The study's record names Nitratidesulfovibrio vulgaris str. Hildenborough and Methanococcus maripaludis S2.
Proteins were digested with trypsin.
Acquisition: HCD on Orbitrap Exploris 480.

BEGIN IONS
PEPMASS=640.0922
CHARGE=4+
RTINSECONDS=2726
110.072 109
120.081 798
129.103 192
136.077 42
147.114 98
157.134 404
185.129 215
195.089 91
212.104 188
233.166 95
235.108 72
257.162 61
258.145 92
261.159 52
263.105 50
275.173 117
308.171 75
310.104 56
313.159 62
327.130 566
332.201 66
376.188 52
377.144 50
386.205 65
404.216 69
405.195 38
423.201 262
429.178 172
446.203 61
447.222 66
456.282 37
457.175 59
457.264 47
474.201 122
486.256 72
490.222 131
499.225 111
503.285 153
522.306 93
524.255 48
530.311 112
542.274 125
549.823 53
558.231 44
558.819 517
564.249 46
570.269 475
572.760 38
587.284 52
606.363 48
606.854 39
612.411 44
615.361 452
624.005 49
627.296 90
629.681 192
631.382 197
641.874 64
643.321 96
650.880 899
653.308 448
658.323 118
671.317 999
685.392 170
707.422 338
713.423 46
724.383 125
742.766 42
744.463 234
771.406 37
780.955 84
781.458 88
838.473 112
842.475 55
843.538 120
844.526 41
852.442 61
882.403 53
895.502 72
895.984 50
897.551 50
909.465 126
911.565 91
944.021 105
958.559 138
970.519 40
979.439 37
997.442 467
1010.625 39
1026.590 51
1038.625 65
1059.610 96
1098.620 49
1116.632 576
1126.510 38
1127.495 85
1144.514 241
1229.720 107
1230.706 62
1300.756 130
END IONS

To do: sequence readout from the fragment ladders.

Precursor at m/z 640.0922 and 4+, hence neutral mass 2556.340 Da.

y ladder, starting at 19.018 for water plus a proton, read from the C-terminus:
y1 147.114: +128.096 = K
y2 275.173: +128.059 = Q
y3 404.216: +129.043 = E
y4 503.285: +99.069 = V
y5 631.382: +128.097 = K
y6 744.463: +113.081 = L/I
y7 843.538: +99.075 = V
y8 958.559: +115.021 = D
y9 1059.610: +101.051 = T
y10 1116.632: +57.022 = G
y11 1229.720: +113.088 = L/I
y12 1300.756: +71.036 = A
Whole peptide (MH+) minus the last y ion: 1256.59 = a gap that this step does not resolve

b ladder (N-terminus first), start = proton (1.007):
b2 195.089: +194.082 = a gap that could be G + H
b3 308.171: +113.082 = L/I
b4 423.201: +115.030 = D
b5 570.269: +147.068 = F
b6 671.317: +101.048 = T
b ion 997.442: +326.125 = possibly Y + Y
b ion 1144.514: +147.072 = F

The complement of y 1300.756 lies 113.08 from b 1144.514: L/I

Together the steps give (194.082 Da)LDFT(326.125 Da)FLALGTDVLKVEQK, with each open stretch written as its mass. Leu and Ile weigh the same, so both are written L.

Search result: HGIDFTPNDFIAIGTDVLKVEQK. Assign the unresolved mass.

- HG: calculated 194.080, observed 194.082
- PND: calculated 326.123, observed 326.125
The peptide's calculated mass is 2556.322 Da.

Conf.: 99%
Peak assignments: y1 at 147.114, y2 at 275.173, y3 at 404.216, y4 at 503.285, y5 at 631.382, y6 at 744.463, y7 at 843.538, y8 at 958.559, y9 at 1059.610, y9^2+ at 530.311, y10 at 1116.632, y10^2+ at 558.819, y11 at 1229.720, y11^2+ at 615.361, y12 at 1300.756, y12^2+ at 650.880, y13^2+ at 707.422, y14^2+ at 780.955, y15^2+ at 838.473, y16^2+ at 895.502, y17^2+ at 944.021, y17^3+ at 629.681, b2 at 195.089, b3 at 308.171, b4 at 423.201, b4^2+ at 212.104, b5 at 570.269, b6 at 671.317, b9 at 997.442, b9^2+ at 499.225, b10 at 1144.514, b10^2+ at 572.760, y1-H2O at 129.103, y2-H2O at 257.162, y2-NH3 at 258.145, y3-H2O at 386.205, y4-NH3 at 486.256, y10-H2O at 1098.620, y11-H2O^2+ at 606.363, y11-NH3^2+ at 606.854, y12-H2O^2+ at 641.874, b4-H2O at 405.195, b6-H2O at 653.308, b9-H2O at 979.439, b9-H2O^2+ at 490.222, b10-H2O at 1126.510, b10-NH3 at 1127.495, b10-NH3^2+ at 564.249, a5 at 542.274, a6 at 643.321, internal IA-CO at 157.134, internal IA at 185.129, internal FI-CO at 233.166, internal DF-CO at 235.108, internal FI at 261.159, internal DF at 263.105, internal PND at 327.130, internal FIA at 332.201, internal IDF at 376.188, internal DVLK at 456.282, internal PNDF at 474.201, internal PNDFI at 587.284, internal PNDFIA at 658.323, imm(H) at 110.072, imm(F) at 120.081, y14^2+ isotope at 781.458